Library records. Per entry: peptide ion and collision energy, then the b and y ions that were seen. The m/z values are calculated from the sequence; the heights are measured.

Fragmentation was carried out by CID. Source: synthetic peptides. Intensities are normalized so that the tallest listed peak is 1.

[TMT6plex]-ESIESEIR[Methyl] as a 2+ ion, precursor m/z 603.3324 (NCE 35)
• 189.135 = 0.09 [y1]
• 302.219 = 0.72 [y2]
• 359.213 = 0.08 [b1]
• 446.245 = 0.05 [b2]
• 518.293 = 0.17 [y4]
• 559.329 = 0.07 [b3]
• 647.336 = 0.03 [y5]
• 688.371 = 0.26 [b4]
• 760.420 = 0.03 [y6]
• 775.404 = 0.10 [b5]
• 847.452 = 0.14 [y7]
• 904.446 = 1.00 [b6]
• 1017.530 = 0.19 [b7]

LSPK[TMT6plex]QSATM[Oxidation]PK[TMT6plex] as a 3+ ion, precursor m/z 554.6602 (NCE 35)
• 201.123 = 0.01 [b2]
• 237.168 = 0.03 [y2^2]
• 310.686 = 0.04 [y3^2]
• 328.221 = 0.01 [b4^2]
• 361.209 = 0.07 [y4^2]
• 376.276 = 0.06 [y1]
• 392.250 = 0.02 [b5^2]
• 396.728 = 0.02 [y5^2]
• 435.766 = 0.03 [b6^2]
• 440.244 = 0.03 [y6^2]
• 471.285 = 0.06 [b7^2]
• 473.328 = 1.00 [y2]
• 504.273 = 0.04 [y7^2]
• 521.808 = 0.11 [b8^2]
• 595.326 = 0.20 [b9^2]
• 620.364 = 0.11 [y3]
• 655.434 = 0.03 [b4]
• 682.902 = 0.02 [y8^2]
• 721.412 = 0.16 [y4]
• 731.429 = 0.11 [y9^2]
• 774.945 = 0.01 [y10^2]
• 783.493 = 0.04 [b5]
• 792.449 = 0.07 [y5]
• 870.525 = 0.03 [b6]
• 879.481 = 0.03 [y6]
• 941.562 = 0.05 [b7]
• 1042.609 = 0.01 [b8]

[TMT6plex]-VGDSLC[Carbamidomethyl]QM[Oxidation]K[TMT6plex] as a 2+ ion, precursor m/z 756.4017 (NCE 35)
• 329.239 = 0.10 [b1]
• 376.276 = 0.08 [y1]
• 386.260 = 0.04 [b2]
• 501.287 = 1.00 [b3]
• 523.311 = 0.04 [y2]
• 588.319 = 0.06 [b4]
• 651.370 = 0.03 [y3]
• 701.403 = 0.08 [b5]
• 811.400 = 0.06 [y4]
• 861.434 = 0.07 [b6]
• 924.484 = 0.03 [y5]
• 989.492 = 0.07 [b7]
• 1011.516 = 0.57 [y6]
• 1126.543 = 0.02 [y7]
• 1136.528 = 0.03 [b8]
• 1183.565 = 0.11 [y8]

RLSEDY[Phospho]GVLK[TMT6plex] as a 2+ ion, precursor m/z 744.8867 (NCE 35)
• 270.192 = 0.06 [b2]
• 301.151 = 0.05 [b5^2]
• 357.224 = 0.03 [b3]
• 376.276 = 1.00 [y1]
• 444.743 = 0.11 [y5^2]
• 486.267 = 0.06 [b4]
• 489.360 = 0.30 [y2]
• 500.710 = 0.07 [b8^2]
• 502.257 = 0.04 [y6^2]
• 557.252 = 0.04 [b9^2]
• 566.778 = 0.08 [y7^2]
• 588.428 = 0.12 [y3]
• 601.294 = 0.31 [b5]
• 610.294 = 0.08 [y8^2]
• 645.450 = 0.08 [y4]
• 666.836 = 0.36 [y9^2]
• 844.324 = 0.04 [b6]
• 888.479 = 0.49 [y5]
• 901.345 = 0.06 [b7]
• 1000.414 = 0.63 [b8]
• 1003.506 = 0.04 [y6]
• 1113.498 = 0.16 [b9]
• 1132.549 = 0.12 [y7]
• 1219.581 = 0.11 [y8]
• 1332.665 = 0.37 [y9]

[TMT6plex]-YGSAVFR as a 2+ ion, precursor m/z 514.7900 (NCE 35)
• 175.119 = 0.16 [y1]
• 322.187 = 0.03 [y2]
• 393.234 = 0.12 [b1]
• 421.256 = 0.02 [y3]
• 450.255 = 0.04 [b2]
• 492.293 = 0.05 [y4]
• 537.287 = 0.07 [b3]
• 579.325 = 0.05 [y5]
• 608.324 = 0.46 [b4]
• 636.346 = 0.34 [y6]
• 707.393 = 1.00 [b5]
• 854.461 = 0.42 [b6]

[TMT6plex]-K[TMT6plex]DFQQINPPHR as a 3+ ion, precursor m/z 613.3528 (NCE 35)
• 175.119 = 0.04 [y1]
• 253.645 = 0.02 [y4^2]
• 294.218 = 0.04 [b1^2]
• 312.178 = 0.02 [y2]
• 351.731 = 0.87 [b2^2]
• 409.231 = 0.04 [y3]
• 425.265 = 0.11 [b3^2]
• 431.238 = 0.02 [y7^2]
• 489.295 = 0.28 [b4^2]
• 506.283 = 0.36 [y4]
• 553.324 = 0.62 [b5^2]
• 568.802 = 0.02 [y9^2]
• 587.428 = 0.14 [b1]
• 620.326 = 0.14 [y5]
• 666.887 = 1.00 [b7^2]
• 702.455 = 0.07 [b2]
• 715.414 = 0.10 [b8^2]
• 733.410 = 0.19 [y6]
• 763.940 = 0.03 [b9^2]
• 832.470 = 0.36 [b10^2]
• 849.523 = 0.02 [b3]
• 861.469 = 0.11 [y7]
• 977.582 = 0.04 [b4]
• 989.528 = 0.05 [y8]
• 1105.641 = 0.02 [b5]
• 1136.596 = 0.20 [y9]
• 1218.725 = 0.02 [b6]
• 1251.623 = 0.02 [y10]
• 1332.768 = 0.07 [b7]

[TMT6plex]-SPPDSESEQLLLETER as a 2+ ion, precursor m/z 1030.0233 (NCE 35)
• 317.202 = 0.07 [b1]
• 405.209 = 0.01 [y3]
• 414.255 = 0.01 [b2]
• 534.252 = 0.04 [y4]
• 626.335 = 0.41 [b4]
• 647.336 = 0.06 [y5]
• 713.367 = 0.03 [b5]
• 760.420 = 0.05 [y6]
• 823.399 = 0.02 [y14^2]
• 842.409 = 0.06 [b6]
• 871.926 = 1.00 [y15^2]
• 873.504 = 0.07 [y7]
• 929.441 = 0.09 [b7]
• 1001.563 = 0.18 [y8]
• 1058.484 = 0.04 [b8]
• 1130.605 = 0.06 [y9]
• 1186.542 = 0.03 [b9]
• 1217.637 = 0.15 [y10]
• 1299.627 = 0.08 [b10]
• 1346.680 = 0.03 [y11]
• 1412.711 = 0.06 [b11]
• 1433.712 = 0.66 [y12]
• 1525.795 = 0.06 [b12]
• 1548.739 = 0.05 [y13]
• 1645.792 = 0.10 [y14]
• 1654.837 = 0.05 [b13]
• 1742.844 = 0.31 [y15]
• 1884.928 = 0.06 [b15]